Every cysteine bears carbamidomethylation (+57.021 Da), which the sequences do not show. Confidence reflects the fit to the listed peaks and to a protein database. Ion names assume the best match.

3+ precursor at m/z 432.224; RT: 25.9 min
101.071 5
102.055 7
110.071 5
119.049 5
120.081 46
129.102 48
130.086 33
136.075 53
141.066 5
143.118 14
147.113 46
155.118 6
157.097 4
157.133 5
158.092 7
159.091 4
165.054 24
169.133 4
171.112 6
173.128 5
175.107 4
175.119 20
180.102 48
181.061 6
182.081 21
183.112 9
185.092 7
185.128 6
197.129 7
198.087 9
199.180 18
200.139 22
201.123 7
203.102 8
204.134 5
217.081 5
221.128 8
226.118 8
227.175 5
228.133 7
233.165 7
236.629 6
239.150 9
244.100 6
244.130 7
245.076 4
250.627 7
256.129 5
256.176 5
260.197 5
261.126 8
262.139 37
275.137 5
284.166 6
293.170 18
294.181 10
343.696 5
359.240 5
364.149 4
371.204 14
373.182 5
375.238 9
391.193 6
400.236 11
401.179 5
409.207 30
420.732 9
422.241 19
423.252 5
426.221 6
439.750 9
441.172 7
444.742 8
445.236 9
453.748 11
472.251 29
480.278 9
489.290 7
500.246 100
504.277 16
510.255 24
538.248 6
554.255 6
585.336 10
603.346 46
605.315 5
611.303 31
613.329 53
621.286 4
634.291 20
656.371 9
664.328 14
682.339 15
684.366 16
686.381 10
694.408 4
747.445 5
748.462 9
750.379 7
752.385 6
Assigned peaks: 102.055 E immonium | 120.081 b2-NH3(2+) | 129.102 y1-H2O | 130.086 y1-NH3 | 147.113 y1 | 239.150 b2-NH3 | 244.130 y2-H2O | 250.627 b4(2+) | 256.176 b2 | 262.139 y2 | 364.149 internal TFD | 371.204 b3 | 391.193 y3-H2O | 401.179 internal RDE | 409.207 y3 | 426.221 precursor-H2O(3+) | 472.251 a4 | 500.246 b4 | 510.255 y4 | 585.336 a5 | 611.303 y5 | 613.329 b5 | 656.371 a6 | 664.328 y6-H2O | 682.339 y6 | 684.366 b6
Call: VRDELATTFDK
Confidence: almost certain, 99%
Molecular formula: C56H91N15O20
Calculated mass: 1293.6565 Da
Intensity explained: 45%
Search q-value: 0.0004
Protein match: PDR-type ACB transporter (NbPDR2a, A0A0H5AWB5)
Observed mass: 1293.650 Da

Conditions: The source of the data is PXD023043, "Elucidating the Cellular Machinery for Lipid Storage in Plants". The sample comes from Nicotiana benthamiana. Sample conditions: material: leaf GFP affinity capture eluate; extract: GFP-Trap pull-down, in-gel trypsin digest. The proteins underwent trypsin digestion. The instrument was Q Exactive.